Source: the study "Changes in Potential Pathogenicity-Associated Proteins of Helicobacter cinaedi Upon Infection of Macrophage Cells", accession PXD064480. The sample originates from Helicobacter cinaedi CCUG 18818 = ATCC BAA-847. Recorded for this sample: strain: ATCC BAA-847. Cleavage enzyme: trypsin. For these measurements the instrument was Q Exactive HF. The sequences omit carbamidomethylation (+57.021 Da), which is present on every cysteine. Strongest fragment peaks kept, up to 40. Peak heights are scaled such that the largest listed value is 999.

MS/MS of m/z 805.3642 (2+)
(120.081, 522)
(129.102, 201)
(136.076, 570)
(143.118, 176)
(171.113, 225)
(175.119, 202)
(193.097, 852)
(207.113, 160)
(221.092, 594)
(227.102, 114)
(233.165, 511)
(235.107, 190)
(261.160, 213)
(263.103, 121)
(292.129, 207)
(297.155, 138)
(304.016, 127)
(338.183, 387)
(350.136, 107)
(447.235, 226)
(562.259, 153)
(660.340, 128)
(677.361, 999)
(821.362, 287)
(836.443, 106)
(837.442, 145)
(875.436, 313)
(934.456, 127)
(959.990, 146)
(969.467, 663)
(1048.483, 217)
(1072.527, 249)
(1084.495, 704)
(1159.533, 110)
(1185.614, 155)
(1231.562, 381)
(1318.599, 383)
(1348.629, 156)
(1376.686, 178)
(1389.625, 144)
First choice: GYASFDYEPIEYR (confidence 0.99)
Modified residues: none | Formula: C75H100N16O24 | Intensity explained: 64% | Bonds covered: 8 of 12 | Organism: Helicobacter cinaedi | Precursor neutral mass: 1608.714 Da | Order not shown by the fragments: G1-Y2, Y7-E8, P9-E11
Marked peaks:
  120.081 Imm-F
  136.076 Imm-Y
  175.119 y1
  193.097 a2
  207.113 int. YA-CO
  221.092 b2
  227.102 int. EP
  235.107 int. YA
  263.103 int. FD
  292.129 b3
  338.183 y2
  350.136 int. SFD
  660.340 y5-NH3
  677.361 y5
  969.467 y7
  1084.495 y8
  1231.562 y9
  1318.599 y10
  1389.625 y11